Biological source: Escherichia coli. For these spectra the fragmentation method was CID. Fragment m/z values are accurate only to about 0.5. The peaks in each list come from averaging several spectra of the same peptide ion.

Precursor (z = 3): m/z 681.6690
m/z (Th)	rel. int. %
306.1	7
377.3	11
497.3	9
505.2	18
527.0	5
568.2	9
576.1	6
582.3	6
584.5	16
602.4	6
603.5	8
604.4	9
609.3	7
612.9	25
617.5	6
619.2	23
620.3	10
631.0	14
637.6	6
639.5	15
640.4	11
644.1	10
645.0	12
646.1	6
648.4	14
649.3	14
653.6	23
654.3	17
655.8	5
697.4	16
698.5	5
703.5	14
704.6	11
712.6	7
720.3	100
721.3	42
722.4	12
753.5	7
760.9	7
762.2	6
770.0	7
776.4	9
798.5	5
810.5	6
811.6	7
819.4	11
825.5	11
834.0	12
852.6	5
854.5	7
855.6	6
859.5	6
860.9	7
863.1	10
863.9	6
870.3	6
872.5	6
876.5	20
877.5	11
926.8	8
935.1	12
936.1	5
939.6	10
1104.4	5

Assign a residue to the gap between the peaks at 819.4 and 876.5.
Observed 57.1, residue mass 57.0, matched to glycine (G).

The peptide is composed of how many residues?
It contains 20 residues.

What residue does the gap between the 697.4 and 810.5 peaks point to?
A residue mass of 113.1, that of leucine or isoleucine (L/I), matches the observed gap of 113.1.

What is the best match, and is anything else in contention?
DGKPVAELENNGVTNGAAMR
Match probability: 99%

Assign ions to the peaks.
y2+ (306.1); y3+ (377.3); b5+ (497.3); y5+ (505.2); b6+ (568.2); b11++ (584.5); b12++ (612.9); y12++ (617.5); y6+ (619.2); y6+ isotope (620.3); b7+ (697.4); b7+ isotope (698.5); y7+ (720.3); y7+ isotope (721.3); b15++ (770.0); b16++ (798.5); b8+ (810.5); y8+ (819.4); b17++ (834.0); y17-H2O++ (863.1); y9+ (876.5); y9+ isotope (877.5); b19++ (935.1); b9+ (939.6); y11+ (1104.4)

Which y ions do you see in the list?
y2, y3, y5, y6, y7, y8, y9, y11 and y12.

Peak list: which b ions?
b5, b6, b7, b8, b9, b11, b12, b15, b16, b17 and b19.

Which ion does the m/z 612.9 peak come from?
That's b12++ at m/z 612.9, in other words the first 12 residues (DGKPVAELENNG), charge 2+.

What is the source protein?
Uncharacterized protein YegU (yegU, P76418), residues 117 to 136.